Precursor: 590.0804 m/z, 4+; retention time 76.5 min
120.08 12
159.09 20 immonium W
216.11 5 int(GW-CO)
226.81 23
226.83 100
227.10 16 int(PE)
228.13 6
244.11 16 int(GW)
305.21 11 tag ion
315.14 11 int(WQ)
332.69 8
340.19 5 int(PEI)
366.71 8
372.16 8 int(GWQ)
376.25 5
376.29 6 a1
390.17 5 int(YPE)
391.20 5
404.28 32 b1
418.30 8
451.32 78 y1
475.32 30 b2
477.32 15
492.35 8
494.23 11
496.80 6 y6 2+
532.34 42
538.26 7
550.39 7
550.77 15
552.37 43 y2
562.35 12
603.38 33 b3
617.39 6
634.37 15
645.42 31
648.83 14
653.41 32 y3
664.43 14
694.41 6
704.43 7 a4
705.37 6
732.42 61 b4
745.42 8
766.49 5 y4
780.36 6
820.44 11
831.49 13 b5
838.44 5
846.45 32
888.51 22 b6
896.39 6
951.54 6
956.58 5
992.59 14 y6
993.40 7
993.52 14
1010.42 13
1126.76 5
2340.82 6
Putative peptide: (tmtpro)-VAQEVGWQYPEITTK(tmtpro), probability 0.99
Modifications: a TMTpro tag on the N-terminus and a TMTpro tag on K15
Chemical formula: C96[13C]14H171N21[15N]4O31
Monoisotopic mass: 2356.2924 Da
Precursor mass error: +0.0 ppm
Matched intensity: 48%
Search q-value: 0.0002
Source protein: 3-isopropylmalate dehydrogenase (leuB, Q6MNJ0)
Observed mass: 2356.292 Da
Residues whose order the peaks leave open: W7-Y9, P10-E11
Another precursor seems to contribute: (tmtpro)-EISPDFINVK(tmtpro), 3+, precursor 590.68. Ions: 550.39 y2, 634.37 b3, 664.43 y3, 846.45 b5, 993.52 b6

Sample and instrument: The sample was sourced from Bdellovibrio bacteriovorus HD100. Sample conditions: strain: HD100 and K-12 MG1655; material: cell pellet; genotype: wild type; medium: Ca/HEPES buffer. Protein digestion was performed with trypsin. Acquisition was done on Orbitrap Fusion Lumos.